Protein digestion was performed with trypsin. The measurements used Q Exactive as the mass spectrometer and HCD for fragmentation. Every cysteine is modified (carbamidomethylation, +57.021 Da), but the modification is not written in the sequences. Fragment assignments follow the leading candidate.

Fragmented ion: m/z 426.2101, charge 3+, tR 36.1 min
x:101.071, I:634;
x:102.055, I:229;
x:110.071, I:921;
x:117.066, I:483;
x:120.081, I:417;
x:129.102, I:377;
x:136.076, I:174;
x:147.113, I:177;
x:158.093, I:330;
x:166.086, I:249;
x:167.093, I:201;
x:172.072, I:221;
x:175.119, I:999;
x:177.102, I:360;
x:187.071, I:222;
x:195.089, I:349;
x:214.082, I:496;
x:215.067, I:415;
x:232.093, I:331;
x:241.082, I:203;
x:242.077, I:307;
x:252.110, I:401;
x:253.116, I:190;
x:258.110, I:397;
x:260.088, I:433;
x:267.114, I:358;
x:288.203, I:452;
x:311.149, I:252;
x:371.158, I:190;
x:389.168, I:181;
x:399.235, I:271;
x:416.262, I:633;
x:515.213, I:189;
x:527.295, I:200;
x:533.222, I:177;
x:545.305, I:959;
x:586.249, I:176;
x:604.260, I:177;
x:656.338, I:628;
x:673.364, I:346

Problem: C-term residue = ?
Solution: It is arginine (R).

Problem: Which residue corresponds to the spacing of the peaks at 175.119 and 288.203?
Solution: Subtraction gives 113.084, which matches the residue mass of leucine or isoleucine (L/I) (113.084).

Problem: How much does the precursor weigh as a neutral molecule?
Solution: Using (m/z − 1.00728) × 3, the mass is 1275.608 Da.

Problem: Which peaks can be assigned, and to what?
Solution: 101.071 Q immonium, 102.055 E immonium, 110.071 H immonium, 158.093 y1-NH3, 175.119 y1, 195.089 b3^2, 252.110 b2, 258.110 b5-H2O^2, 267.114 b5^2, 288.203 y2, 371.158 b3-H2O, 389.168 b3, 399.235 y3-NH3, 416.262 y3, 515.213 b5-H2O, 527.295 y4-H2O, 533.222 b5, 545.305 y4, 586.249 b6-H2O, 604.260 b6, 656.338 y5-NH3, 673.364 y5

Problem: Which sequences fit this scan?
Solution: NHHGSAQEQLR
Estimated probability: 98%

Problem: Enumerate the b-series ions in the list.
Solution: b2, b3, b5 and b6.

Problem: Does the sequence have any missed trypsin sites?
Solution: Count: 0.